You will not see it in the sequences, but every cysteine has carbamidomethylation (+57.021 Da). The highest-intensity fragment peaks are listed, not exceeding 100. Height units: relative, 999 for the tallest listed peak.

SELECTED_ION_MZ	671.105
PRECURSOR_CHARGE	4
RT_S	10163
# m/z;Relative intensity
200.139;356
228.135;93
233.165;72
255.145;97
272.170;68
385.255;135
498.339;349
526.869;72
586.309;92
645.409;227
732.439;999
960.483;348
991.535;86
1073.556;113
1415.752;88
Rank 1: NLFDELVLDKDLFQCVSFIIPR (90%)
Formula: C124H193N29O35S; Intensity explained: 78%; Bonds covered: 8 of 21; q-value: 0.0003; Residues the ladder does not order: N1-L2, F3-L12, F13-Q14, C15-V16, P21-R22
Peak labels:
  200.139 a2
  228.135 b2
  255.145 y2-NH3
  272.170 y2
  385.255 y3
  498.339 y4
  645.409 y5
  732.439 y6
  991.535 y8
  1415.752 b12

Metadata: Digest: trypsin. Instrument for these spectra: Q Exactive Plus.